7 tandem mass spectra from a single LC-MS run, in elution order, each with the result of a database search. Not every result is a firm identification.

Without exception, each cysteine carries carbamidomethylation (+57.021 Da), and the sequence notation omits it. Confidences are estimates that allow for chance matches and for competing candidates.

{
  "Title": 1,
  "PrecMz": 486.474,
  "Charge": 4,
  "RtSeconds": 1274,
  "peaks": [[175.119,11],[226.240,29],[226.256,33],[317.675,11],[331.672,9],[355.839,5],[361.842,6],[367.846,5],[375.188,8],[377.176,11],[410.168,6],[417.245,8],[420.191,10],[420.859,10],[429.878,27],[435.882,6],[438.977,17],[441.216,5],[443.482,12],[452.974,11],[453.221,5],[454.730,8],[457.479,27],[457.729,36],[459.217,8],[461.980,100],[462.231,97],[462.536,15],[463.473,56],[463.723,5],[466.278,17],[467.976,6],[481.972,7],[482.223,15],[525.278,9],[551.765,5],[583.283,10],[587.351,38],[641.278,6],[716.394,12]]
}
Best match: RPPSSHSS[Phospho]SSHEGLLER (confidence 35%); alternatively RPPSSHSSS[Phospho]SHEGLIER (confidence 25%); alternatively RPPSSHSSSS[Phospho]HEGLIER (confidence 20%); alternatively RPPSSHSS[Phospho]SSHEGLIER (confidence 15%)
Precursor neutral mass: 1941.867 Da
Ion assignments, taking the likeliest candidate:
175.119,y(1)
417.245,y(3)
587.351,y(5)
716.394,y(6)
641.278,y(11)^2
525.278,b(5)
331.672,b(6)^2
375.188,b(7)^2
462.231,y(8)-NH3^2
461.980,prec-H3PO4^4
481.972,prec-H2O^4
482.223,prec-NH3^4

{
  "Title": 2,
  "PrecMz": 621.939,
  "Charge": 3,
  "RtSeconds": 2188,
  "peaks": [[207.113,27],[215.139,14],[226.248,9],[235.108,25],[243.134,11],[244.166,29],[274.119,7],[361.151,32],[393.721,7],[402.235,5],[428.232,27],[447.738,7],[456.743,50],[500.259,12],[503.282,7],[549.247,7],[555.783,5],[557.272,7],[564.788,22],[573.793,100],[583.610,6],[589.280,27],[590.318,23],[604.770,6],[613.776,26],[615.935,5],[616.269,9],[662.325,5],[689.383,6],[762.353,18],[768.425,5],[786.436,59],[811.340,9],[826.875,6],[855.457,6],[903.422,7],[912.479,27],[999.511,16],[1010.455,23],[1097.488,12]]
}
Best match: LESNEHSLGHS[Phospho]PSFSR (confidence 45%); alternatively LESNEHSLGHSPS[Phospho]FSR (confidence 10%)
Precursor neutral mass: 1862.795 Da
Ion assignments, taking the likeliest candidate:
811.340,y(14)^2
243.134,b(2)
662.325,y(6)-H3PO4
762.353,y(14)-H3PO4^2
826.875,y(15)-H3PO4^2
215.139,a(2)
589.280,prec-H3PO4^3
615.935,prec-H2O^3
616.269,prec-NH3^3

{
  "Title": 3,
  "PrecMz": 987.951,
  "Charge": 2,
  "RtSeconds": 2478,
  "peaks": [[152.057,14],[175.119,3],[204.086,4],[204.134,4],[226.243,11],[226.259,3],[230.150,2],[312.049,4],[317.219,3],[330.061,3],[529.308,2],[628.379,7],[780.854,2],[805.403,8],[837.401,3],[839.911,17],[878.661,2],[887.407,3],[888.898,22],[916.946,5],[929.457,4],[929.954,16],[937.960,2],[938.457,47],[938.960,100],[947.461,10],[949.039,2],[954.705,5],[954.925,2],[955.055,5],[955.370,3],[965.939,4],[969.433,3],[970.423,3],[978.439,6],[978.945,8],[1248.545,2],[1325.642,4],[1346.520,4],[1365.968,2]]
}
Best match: TPS[Phospho]QRPSTSSSSGGFNIGK (confidence 70%)
Precursor neutral mass: 1973.887 Da
Ion assignments:
204.134,y(2)
317.219,y(3)
1325.642,y(14)
805.403,y(16)^2
888.898,y(17)^2
839.911,y(17)-H3PO4^2
780.854,b(16)-H3PO4^2
837.401,b(17)-H3PO4^2
938.960,prec-H3PO4^2
978.945,prec-H2O^2

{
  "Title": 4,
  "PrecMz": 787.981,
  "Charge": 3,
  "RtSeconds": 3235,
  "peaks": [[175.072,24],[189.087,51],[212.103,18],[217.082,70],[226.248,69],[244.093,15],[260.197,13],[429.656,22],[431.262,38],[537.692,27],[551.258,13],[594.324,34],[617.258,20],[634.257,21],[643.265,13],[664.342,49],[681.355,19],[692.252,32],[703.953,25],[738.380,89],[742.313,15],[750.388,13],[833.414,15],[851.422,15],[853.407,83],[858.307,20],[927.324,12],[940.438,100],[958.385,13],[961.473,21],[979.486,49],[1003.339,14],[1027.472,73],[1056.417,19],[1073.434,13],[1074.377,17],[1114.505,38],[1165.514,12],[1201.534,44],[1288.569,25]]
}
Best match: SEPSS[Phospho]FSSNASSSSSDGSYGNLK (confidence 35%); alternatively SEPS[Phospho]SFSSNASSSSSDGSYGNLK (confidence 25%); alternatively SEPSSFS[Phospho]SNASSSSSDGSYGNLK (confidence 15%); alternatively SEPSSFSS[Phospho]NASSSSSDGSYGNLK (confidence 15%)
Precursor neutral mass: 2360.921 Da
Ion assignments, taking the likeliest candidate:
260.197,y(2)
431.262,y(4)
594.324,y(5)
681.355,y(6)
738.380,y(7)
853.407,y(8)
940.438,y(9)
1027.472,y(10)
1114.505,y(11)
1201.534,y(12)
1288.569,y(13)
1073.434,y(21)^2
217.082,b(2)
1003.339,b(9)
1074.377,b(10)
617.258,b(6)-H3PO4
189.087,a(2)
175.072,SS internal

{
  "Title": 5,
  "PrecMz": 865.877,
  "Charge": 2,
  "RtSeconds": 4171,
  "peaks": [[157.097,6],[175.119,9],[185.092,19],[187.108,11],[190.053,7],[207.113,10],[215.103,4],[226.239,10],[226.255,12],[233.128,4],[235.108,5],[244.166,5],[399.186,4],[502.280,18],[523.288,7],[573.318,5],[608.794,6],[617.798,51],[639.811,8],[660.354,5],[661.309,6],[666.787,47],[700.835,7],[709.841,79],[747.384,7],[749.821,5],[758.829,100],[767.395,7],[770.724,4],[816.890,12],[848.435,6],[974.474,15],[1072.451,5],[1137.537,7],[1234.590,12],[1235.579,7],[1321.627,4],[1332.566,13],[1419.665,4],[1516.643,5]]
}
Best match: DVPSPYGS[Phospho]TSSAPVMR (confidence 95%)
Precursor neutral mass: 1729.739 Da
Ion assignments:
175.119,y(1)
502.280,y(4)
573.318,y(5)
660.354,y(6)
747.384,y(7)
848.435,y(8)
1072.451,y(10)
1332.566,y(12)
666.787,y(12)^2
1516.643,y(14)
758.829,y(14)^2
215.103,b(2)
399.186,b(4)
974.474,y(10)-H3PO4
1137.537,y(11)-H3PO4
1234.590,y(12)-H3PO4
617.798,y(12)-H3PO4^2
1321.627,y(13)-H3PO4
661.309,y(13)-H3PO4^2
709.841,y(14)-H3PO4^2
749.821,y(14)-H2O^2
187.108,a(2)
816.890,prec-H3PO4^2
157.097,PS-CO internal
185.092,PS internal

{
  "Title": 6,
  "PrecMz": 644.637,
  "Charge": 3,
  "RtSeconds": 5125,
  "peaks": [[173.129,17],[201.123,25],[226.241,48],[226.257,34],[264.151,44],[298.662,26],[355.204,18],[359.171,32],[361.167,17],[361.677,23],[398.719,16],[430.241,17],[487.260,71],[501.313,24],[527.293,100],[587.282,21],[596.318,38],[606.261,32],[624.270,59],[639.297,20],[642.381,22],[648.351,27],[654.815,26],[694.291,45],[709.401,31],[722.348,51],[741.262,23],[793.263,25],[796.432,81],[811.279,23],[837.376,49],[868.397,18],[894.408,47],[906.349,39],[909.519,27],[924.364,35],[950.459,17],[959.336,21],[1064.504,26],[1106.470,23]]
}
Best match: GHSSPGTPFNIDPITS[Phospho]PK (confidence 85%); alternatively GHSSPGTPFNIDPIT[Phospho]SPK (confidence 5%)
Precursor neutral mass: 1930.889 Da
Ion assignments, taking the likeliest candidate:
722.348,y(6)
361.677,y(6)^2
837.376,y(7)
950.459,y(8)
1064.504,y(9)
654.815,y(11)^2
624.270,b(7)
361.167,b(8)^2
868.397,b(9)
606.261,b(7)-H2O
359.171,PFN internal
587.282,PFNID internal

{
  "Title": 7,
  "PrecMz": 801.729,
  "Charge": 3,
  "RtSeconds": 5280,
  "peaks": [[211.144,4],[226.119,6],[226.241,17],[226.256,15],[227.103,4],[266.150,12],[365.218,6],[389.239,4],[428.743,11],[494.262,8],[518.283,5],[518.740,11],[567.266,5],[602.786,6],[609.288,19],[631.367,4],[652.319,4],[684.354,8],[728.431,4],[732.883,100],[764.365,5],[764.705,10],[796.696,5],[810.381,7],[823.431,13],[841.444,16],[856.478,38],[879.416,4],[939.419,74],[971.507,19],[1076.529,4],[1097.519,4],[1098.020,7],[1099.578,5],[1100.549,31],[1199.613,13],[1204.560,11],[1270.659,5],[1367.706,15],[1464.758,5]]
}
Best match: KVSS[Phospho]QSIEPPAVEDPQIELEK (confidence 40%); alternatively KVS[Phospho]SQSIEPPAVEDPQIELEK (confidence 30%); alternatively KVSSQS[Phospho]IEPPAVEDPQIELEK (confidence 30%)
Precursor neutral mass: 2402.165 Da
Ion assignments, taking the likeliest candidate:
389.239,y(3)
518.283,y(4)
631.367,y(5)
856.478,y(7)
428.743,y(7)^2
971.507,y(8)
1100.549,y(9)
1199.613,y(10)
1270.659,y(11)
1367.706,y(12)
684.354,y(12)^2
1464.758,y(13)
732.883,y(13)^2
810.381,b(7)
939.419,b(8)
518.740,b(9)^2
567.266,b(10)^2
1204.560,b(11)
602.786,b(11)^2
652.319,b(12)^2
211.144,b(2)-NH3
841.444,b(8)-H3PO4
226.119,PQ internal
227.103,EP internal
266.150,PPA internal
365.218,PPAV internal
494.262,PPAVE internal
609.288,PPAVED internal

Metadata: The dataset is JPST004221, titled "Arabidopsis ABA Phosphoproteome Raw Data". Source organism: Arabidopsis thaliana. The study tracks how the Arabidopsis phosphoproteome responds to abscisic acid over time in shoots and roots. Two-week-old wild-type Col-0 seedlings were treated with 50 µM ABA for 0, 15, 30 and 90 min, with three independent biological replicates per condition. Sample conditions: strain: Col-0; genotype: wild type; material: shoot; treatment: abscisic acid (ABA); dose: 50 µM; time: 90 min; extract: phosphopeptide enrichment (HAMMOC). Digestion enzyme: trypsin. Run on Q Exactive, fragmented with HCD.